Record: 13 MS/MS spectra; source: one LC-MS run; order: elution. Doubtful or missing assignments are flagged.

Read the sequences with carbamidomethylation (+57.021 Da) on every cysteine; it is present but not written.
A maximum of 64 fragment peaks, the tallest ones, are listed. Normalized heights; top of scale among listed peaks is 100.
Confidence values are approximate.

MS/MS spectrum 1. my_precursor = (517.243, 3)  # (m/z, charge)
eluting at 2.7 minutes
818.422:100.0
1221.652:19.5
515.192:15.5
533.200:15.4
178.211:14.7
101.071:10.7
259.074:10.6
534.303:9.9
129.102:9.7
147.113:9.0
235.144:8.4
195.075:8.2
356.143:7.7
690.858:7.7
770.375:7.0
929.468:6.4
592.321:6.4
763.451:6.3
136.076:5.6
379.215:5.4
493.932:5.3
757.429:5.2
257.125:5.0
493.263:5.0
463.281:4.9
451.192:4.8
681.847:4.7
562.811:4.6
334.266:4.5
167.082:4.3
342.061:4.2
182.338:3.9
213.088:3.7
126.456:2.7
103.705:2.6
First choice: EM(ox)ANAAQPEESTKK 0.90
Monoisotopic mass: 1548.7090 Da; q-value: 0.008; Stretches of unproven order: E1-A5, A6-Q7, P8-E9, S11-K13
Matched peaks: y7+ 818.422; b5-H2O+ 515.192; b5+ 533.200; imm Q 101.071; b2-H2O+ 259.074; y1-H2O+ 129.102; y1+ 147.113; internal PEE 356.143; y8-NH3+ 929.468; y5+ 592.321; internal ANA 257.125; y4+ 463.281; b2-CH4SO+ 213.088

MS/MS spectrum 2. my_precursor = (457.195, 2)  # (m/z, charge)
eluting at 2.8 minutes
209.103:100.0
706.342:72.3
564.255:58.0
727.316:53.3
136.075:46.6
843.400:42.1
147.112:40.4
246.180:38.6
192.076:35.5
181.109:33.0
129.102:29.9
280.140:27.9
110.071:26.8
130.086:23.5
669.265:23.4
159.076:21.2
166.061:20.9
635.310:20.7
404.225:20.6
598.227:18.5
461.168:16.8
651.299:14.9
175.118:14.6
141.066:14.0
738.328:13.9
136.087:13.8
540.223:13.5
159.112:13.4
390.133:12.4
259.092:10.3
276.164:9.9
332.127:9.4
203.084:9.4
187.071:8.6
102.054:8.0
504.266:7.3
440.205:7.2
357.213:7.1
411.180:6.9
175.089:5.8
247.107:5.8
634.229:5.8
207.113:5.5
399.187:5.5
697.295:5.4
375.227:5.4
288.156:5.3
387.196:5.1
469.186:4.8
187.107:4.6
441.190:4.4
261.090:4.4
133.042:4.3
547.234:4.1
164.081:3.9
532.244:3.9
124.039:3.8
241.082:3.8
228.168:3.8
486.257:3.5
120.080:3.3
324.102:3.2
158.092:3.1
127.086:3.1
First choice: GEYCQTR 0.90
Monoisotopic mass: 912.3760 Da; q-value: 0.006; Stretches of unproven order: G1-E2
Matched peaks: y4+ 564.255; y5+ 727.316; imm Y 136.075; a2+ 159.076; y3+ 404.225; y1+ 175.118; y2+ 276.164; b3-H2O+ 332.127; b2+ 187.071; imm E 102.054; y3-NH3+ 387.196; imm C(cam) 133.042; y4-NH3+ 547.234; y1-NH3+ 158.092

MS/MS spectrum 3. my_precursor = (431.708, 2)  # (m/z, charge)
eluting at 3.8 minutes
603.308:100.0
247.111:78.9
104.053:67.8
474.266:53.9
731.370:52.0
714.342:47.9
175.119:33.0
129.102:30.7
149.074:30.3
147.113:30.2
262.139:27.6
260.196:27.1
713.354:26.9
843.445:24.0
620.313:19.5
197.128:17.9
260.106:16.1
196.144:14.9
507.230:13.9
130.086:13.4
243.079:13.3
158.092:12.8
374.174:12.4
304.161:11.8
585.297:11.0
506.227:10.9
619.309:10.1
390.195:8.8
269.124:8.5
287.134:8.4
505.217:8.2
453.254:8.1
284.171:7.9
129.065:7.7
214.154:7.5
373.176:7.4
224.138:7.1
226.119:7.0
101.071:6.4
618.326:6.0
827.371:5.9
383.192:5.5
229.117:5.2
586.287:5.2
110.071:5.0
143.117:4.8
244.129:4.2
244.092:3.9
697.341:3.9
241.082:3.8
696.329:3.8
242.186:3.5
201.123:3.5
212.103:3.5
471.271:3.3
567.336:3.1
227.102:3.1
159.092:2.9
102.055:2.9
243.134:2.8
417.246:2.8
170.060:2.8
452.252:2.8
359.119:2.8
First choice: MQEGIER 0.95
Monoisotopic mass: 861.4015 Da; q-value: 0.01; Stretches of unproven order: none
Matched peaks: y5+ 603.308; imm M 104.053; y4+ 474.266; y6+ 731.370; y6-NH3+ 714.342; y1+ 175.119; y6-H2O+ 713.354; b2+ 260.106; b2-NH3+ 243.079; y1-NH3+ 158.092; y2+ 304.161; y5-H2O+ 585.297; y2-NH3+ 287.134; imm Q 101.071; y5-NH3+ 586.287; imm E 102.055; internal IE 243.134; y3+ 417.246

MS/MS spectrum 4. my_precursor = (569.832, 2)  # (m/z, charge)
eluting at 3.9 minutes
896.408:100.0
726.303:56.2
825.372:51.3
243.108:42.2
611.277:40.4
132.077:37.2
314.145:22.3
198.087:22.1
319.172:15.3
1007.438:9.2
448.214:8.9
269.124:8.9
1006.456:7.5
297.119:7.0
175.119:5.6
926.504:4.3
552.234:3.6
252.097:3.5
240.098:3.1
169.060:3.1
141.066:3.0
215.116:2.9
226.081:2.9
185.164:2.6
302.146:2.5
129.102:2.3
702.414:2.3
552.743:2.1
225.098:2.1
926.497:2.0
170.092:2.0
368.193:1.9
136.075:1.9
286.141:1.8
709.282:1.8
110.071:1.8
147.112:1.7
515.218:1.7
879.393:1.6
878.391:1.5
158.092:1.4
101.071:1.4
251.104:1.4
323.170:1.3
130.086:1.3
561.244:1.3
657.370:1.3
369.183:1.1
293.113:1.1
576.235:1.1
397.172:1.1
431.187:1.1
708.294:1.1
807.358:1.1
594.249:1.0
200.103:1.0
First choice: unknown

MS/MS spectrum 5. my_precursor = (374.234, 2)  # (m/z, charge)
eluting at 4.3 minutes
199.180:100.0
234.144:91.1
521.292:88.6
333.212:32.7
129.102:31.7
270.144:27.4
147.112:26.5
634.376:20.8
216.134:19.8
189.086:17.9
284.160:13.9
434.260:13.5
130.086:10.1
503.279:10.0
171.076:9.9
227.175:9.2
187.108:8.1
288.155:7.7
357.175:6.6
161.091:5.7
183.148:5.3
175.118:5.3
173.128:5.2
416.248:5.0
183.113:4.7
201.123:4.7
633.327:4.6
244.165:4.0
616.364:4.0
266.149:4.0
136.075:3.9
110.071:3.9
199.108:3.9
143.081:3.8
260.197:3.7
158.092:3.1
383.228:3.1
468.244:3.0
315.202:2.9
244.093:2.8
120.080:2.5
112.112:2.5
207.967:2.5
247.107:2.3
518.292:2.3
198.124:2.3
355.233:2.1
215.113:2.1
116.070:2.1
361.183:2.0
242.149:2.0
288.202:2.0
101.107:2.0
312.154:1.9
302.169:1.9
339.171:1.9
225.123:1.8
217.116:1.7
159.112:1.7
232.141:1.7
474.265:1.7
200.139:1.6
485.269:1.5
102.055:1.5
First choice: LISTVSK 0.95
Monoisotopic mass: 746.4538 Da; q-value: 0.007; Stretches of unproven order: none
Matched peaks: a2+ 199.180; y2+ 234.144; y5+ 521.292; y3+ 333.212; y1-H2O+ 129.102; internal STV-H2O 270.144; y1+ 147.112; y6+ 634.376; y2-H2O+ 216.134; internal ST 189.086; internal IST-H2O 284.160; y4+ 434.260; y1-NH3+ 130.086; y5-H2O+ 503.279; internal ST-H2O 171.076; b2+ 227.175; internal VS 187.108; internal STV 288.155; internal ST-CO 161.091; internal IS-CO 173.128; y4-H2O+ 416.248; internal IS-H2O 183.113; internal IS 201.123; y6-H2O+ 616.364; y3-H2O+ 315.202; imm K 101.107; internal IST 302.169; y2-NH3+ 217.116; internal VS-CO 159.112

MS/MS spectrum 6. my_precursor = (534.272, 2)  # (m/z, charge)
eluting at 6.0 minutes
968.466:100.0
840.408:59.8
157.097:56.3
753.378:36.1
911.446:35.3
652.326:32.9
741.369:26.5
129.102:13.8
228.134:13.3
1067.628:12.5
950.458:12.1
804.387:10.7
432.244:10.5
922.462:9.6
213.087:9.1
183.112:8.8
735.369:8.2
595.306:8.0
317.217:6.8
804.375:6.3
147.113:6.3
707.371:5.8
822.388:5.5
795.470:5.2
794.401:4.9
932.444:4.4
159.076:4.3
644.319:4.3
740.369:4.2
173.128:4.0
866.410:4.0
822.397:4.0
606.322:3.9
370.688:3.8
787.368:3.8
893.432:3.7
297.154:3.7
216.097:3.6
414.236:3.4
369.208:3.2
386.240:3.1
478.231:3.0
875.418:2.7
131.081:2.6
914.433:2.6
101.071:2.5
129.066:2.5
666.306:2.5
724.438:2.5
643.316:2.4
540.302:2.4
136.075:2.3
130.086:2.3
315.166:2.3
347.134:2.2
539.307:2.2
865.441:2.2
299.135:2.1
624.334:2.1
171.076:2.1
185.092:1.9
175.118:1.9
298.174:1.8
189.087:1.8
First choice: no reliable match

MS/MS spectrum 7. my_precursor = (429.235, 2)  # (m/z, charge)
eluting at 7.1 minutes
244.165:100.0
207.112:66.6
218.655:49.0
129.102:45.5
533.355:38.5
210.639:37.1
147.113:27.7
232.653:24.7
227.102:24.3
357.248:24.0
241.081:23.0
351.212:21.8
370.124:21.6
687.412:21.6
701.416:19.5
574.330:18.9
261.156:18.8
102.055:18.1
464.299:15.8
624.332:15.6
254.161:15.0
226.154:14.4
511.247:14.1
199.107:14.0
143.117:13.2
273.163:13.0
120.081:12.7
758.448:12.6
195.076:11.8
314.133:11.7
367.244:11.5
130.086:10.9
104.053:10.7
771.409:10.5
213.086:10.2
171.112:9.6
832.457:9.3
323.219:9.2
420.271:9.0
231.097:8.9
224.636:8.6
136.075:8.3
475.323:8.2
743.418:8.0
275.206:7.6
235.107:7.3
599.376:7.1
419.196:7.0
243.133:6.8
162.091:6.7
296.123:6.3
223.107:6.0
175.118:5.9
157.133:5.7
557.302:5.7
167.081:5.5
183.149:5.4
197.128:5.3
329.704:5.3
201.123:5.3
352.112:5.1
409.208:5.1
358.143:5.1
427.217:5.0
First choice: EEELLPK 0.80
Matched peaks: y2+ 244.165; y1-H2O+ 129.102; y1+ 147.113; y3+ 357.248; b2-H2O+ 241.081; b3-H2O+ 370.124; a1+ 102.055; y2-H2O+ 226.154; y1-NH3+ 130.086; a2+ 231.097; y5+ 599.376

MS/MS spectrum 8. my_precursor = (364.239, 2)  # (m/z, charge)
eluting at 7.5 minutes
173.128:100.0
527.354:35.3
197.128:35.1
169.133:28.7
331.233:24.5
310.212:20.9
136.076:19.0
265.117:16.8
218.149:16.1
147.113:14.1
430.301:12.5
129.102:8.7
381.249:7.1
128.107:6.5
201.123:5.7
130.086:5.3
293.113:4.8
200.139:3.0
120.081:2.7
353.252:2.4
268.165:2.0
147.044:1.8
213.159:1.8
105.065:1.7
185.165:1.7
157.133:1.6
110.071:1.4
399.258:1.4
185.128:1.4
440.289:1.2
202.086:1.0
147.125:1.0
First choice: SIPVLAK 0.45; SLPVLAK 0.45
Matched peaks (first sequence): a2+ 173.128; y5+ 527.354; internal PV 197.128; internal PV-CO 169.133; y3+ 331.233; internal IPV 310.212; y2+ 218.149; y1+ 147.113; y4+ 430.301; y1-H2O+ 129.102; internal PVLA 381.249; b2+ 201.123; y1-NH3+ 130.086; y2-H2O+ 200.139; internal VL 213.159; internal VL-CO 185.165; internal LA-CO 157.133; internal LA 185.128

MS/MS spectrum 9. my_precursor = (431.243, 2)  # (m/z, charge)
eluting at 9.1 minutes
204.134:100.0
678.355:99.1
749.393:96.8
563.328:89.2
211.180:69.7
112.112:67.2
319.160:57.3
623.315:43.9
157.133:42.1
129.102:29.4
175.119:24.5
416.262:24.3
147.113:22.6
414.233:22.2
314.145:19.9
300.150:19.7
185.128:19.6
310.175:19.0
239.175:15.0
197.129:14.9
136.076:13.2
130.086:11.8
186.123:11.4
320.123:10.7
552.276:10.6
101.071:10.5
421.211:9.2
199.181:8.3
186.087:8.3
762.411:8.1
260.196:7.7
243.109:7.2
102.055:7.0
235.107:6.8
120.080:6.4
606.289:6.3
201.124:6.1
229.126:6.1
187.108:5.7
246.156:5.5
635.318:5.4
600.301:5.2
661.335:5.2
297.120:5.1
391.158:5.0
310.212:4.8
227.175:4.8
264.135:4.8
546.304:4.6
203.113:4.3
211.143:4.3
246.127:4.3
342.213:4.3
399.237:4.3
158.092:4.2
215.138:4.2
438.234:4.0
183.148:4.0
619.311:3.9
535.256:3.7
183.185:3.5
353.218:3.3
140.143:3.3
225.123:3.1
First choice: none found

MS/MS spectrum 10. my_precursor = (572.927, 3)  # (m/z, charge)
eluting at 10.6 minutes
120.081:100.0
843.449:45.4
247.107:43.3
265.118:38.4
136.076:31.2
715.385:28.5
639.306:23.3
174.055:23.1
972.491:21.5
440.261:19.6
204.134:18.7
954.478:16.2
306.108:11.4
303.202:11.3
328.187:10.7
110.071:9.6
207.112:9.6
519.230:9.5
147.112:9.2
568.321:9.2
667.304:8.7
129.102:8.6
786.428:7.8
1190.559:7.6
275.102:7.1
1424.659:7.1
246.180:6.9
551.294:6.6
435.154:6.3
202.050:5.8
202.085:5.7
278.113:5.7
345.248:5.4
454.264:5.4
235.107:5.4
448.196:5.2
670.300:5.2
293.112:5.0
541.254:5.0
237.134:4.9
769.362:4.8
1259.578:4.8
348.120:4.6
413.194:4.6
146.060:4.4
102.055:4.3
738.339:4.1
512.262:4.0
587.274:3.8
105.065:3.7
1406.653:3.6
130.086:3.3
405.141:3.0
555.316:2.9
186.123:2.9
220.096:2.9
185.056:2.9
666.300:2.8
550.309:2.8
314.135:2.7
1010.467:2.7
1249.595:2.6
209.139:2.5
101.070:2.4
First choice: no peptide assigned

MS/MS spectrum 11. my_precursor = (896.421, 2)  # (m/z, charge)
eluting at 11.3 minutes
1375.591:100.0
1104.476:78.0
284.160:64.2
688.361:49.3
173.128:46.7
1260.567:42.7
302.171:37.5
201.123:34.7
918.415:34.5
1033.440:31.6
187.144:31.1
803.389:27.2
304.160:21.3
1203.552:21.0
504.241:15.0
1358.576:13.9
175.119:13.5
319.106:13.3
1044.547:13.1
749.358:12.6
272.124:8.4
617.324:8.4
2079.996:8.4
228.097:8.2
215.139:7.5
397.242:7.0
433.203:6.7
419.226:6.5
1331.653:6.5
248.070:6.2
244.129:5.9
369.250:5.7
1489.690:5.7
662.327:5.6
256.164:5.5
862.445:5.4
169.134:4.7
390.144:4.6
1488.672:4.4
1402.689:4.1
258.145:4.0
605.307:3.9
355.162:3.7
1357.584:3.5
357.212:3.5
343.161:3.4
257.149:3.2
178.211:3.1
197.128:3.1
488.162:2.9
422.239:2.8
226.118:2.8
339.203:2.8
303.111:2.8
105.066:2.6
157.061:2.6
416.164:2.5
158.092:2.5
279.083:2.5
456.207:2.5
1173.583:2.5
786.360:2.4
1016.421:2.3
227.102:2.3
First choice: no peptide assigned

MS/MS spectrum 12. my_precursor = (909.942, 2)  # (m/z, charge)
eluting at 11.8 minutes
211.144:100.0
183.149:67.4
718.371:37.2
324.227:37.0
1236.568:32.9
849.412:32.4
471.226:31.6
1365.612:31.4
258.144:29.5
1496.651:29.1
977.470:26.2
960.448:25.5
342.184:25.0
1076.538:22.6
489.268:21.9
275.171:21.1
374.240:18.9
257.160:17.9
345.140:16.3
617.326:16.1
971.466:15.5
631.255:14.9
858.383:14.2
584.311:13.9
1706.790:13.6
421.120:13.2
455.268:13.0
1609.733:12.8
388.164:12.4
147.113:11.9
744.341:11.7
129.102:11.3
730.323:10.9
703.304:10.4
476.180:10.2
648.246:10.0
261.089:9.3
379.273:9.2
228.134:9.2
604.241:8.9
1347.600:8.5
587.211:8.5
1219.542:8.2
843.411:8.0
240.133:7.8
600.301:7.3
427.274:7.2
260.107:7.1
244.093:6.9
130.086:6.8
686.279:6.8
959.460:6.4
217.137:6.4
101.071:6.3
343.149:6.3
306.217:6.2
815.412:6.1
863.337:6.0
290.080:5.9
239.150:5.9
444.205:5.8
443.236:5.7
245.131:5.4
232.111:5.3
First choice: no confident match

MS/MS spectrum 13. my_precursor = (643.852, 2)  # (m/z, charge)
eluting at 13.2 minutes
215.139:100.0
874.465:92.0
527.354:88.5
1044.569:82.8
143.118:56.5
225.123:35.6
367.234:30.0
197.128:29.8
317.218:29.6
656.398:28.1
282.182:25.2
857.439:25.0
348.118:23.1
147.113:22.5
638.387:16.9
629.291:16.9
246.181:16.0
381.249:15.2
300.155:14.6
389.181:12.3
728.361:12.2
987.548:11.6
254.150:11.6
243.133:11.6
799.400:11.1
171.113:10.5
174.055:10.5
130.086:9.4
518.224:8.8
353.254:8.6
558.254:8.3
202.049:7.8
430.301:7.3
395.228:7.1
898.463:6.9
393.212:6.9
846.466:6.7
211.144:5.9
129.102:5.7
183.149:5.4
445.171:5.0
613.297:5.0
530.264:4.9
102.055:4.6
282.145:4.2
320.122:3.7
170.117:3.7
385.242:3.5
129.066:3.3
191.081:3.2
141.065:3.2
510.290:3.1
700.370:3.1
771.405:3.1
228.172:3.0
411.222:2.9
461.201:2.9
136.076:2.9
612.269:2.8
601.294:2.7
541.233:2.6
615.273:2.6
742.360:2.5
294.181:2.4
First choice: unknown

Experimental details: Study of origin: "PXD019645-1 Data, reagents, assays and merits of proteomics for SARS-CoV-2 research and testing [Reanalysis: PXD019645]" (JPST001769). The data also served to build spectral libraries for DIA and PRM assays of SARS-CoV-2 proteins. Cell line proteomes, likely fractionated for deep coverage and in part stable isotope labelled; LC-MS/MS on Orbitrap Fusion Lumos; reprocessed with MaxQuant. Proteins were subjected to digestion with trypsin. Instrument used: Orbitrap Fusion Lumos.